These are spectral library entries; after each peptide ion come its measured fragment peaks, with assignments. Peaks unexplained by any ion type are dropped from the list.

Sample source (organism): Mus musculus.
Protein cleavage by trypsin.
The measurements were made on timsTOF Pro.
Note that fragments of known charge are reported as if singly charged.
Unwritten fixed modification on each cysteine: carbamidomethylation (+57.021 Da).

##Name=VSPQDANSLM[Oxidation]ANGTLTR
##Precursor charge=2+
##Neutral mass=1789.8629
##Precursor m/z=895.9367
389.248 <12> [y3],
394.210 <11> [b4-H2O],
527.245 <22> [b5],
547.320 <51> [y5],
598.280 <15> [b6],
732.397 <35> [y7],
879.436 <40> [y8],
992.519 <20> [y9],
1079.552 <24> [y10],
1193.595 <12> [y11],
1586.744 <151> [y15-H2O],
1604.767 <834> [y15],
1691.799 <54> [y16],
1790.873 <1000> [precursor]
Chance of being right: 0.99

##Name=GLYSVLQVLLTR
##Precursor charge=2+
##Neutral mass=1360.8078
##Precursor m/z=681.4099
251.100 <13> [internal YS],
276.165 <25> [y2],
332.160 <29> [internal YSV-H2O],
334.173 <51> [b3],
350.167 <14> [internal YSV],
372.224 <15> [y3-NH3],
389.250 <134> [y3],
403.195 <128> [b4-H2O],
421.207 <58> [b4],
440.285 <17> [internal VLQV],
454.304 <14> [internal LQVL],
492.278 <60> [a5],
502.266 <80> [b5-H2O],
502.333 <176> [y4],
520.277 <22> [b5],
584.379 <15> [y5-NH3],
601.404 <323> [y5],
615.349 <23> [b6-H2O],
672.402 <23> [precursor-H2O^2],
712.430 <51> [y6-NH3],
729.461 <677> [y6],
761.419 <18> [b7],
824.526 <14> [y7-H2O],
825.517 <17> [y7-NH3],
842.544 <1000> [y7],
941.613 <271> [y8],
1010.628 <22> [y9-H2O],
1028.643 <385> [y9],
1173.697 <48> [y10-H2O],
1191.705 <124> [y10]
Chance of being right: 0.99

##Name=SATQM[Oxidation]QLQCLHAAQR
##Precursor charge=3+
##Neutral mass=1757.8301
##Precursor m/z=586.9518
242.113 <36> [b3-H2O],
242.147 <50> [internal QL],
276.100 <68> [internal QM[Oxidation]],
388.183 <52> [b4],
389.181 <67> [internal M[Oxidation]QL],
445.251 <311> [y4],
505.207 <95> [internal TQM[Oxidation]Q],
540.271 <81> [y9-NH3^2],
582.307 <544> [y5],
612.817 <209> [y10^2],
645.272 <51> [b6-H2O],
677.817 <80> [y11-NH3^2],
695.394 <217> [y6],
838.400 <98> [y7-NH3],
855.419 <432> [y7],
966.459 <214> [y8-NH3],
983.480 <301> [y8],
1096.566 <600> [y9],
1207.597 <486> [y10-NH3],
1307.663 <319> [y11-CH4SO],
1367.600 <90> [b12-H2O],
1371.657 <1000> [y11],
1482.691 <606> [y12-NH3],
1499.711 <229> [y12],
1582.745 <238> [y13-H2O],
1600.766 <814> [y13]
Chance of being right: 0.99